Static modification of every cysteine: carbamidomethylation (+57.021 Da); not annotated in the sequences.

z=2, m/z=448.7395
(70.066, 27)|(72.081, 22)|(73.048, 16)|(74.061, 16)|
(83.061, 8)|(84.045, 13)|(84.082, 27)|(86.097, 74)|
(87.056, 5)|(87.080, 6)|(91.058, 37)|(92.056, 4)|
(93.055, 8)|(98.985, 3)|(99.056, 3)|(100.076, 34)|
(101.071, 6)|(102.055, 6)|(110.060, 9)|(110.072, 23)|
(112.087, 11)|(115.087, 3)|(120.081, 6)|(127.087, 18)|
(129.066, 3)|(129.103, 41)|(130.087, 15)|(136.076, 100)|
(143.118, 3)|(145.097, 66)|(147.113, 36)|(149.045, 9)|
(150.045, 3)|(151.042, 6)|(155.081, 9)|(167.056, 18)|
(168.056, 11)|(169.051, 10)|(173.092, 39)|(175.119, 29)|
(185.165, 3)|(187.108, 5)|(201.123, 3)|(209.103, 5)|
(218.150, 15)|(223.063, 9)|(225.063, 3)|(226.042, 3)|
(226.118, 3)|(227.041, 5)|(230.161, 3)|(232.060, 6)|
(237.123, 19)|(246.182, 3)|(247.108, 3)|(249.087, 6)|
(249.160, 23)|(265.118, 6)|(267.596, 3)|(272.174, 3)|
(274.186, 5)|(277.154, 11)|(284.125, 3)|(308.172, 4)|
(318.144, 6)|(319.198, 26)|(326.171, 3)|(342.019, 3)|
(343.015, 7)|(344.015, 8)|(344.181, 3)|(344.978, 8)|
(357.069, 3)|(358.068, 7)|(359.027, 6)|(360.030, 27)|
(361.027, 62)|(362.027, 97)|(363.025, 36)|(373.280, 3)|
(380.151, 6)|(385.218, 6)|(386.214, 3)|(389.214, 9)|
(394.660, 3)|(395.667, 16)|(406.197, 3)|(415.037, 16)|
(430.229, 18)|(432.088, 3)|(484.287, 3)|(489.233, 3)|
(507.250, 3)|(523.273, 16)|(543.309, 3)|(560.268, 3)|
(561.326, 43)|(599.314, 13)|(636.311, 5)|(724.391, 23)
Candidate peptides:
* ATYIETAK - 95%
Modifications: none
Formula: C40H65N9O14
Calculated monoisotopic mass: 895.4651 Da
Cleavages seen: 5 of 7
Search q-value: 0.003
Protein match: FAS1-like dehydratase domain-containing protein (FRAAL3372, Q0RKE2)
Residues: 131-138
Observed mass: 895.464 Da
Stretches of unproven order: A1-T2, I4-E5
Annotated peaks: imm(T) = 74.061; imm(E-H2O) = 84.045; imm(K-NH3) = 84.082; imm(L/I) = 86.097; imm(E) = 102.055; y(1)-H2O = 129.103; y(1)-NH3 = 130.087; imm(Y) = 136.076; a(2) = 145.097; y(1) = 147.113; b(2)-H2O = 155.081; b(2) = 173.092; y(2)-NH3 = 201.123; y(2) = 218.150; b(3)-H2O = 318.144; y(3) = 319.198; int IET-H2O = 326.171; int IET = 344.181; int YIE = 406.197; y(4)-H2O = 430.229; y(5)-H2O = 543.309; b(5)-H2O = 560.268; y(5) = 561.326; y(6) = 724.391
Likely interfering peptide: RIDVDLNKGAGGK, charge 3, m/z 448.25; its peaks: b(3) = 385.218; y(5) = 389.214; b(4) = 484.287; b(5) = 599.314

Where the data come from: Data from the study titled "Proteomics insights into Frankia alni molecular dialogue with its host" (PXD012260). The sample was prepared from Frankia alni ACN14a. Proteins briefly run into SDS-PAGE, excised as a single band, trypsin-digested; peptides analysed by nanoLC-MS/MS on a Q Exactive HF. Conditions of this sample: strain: ACN14a. Proteins were subjected to digestion with trypsin.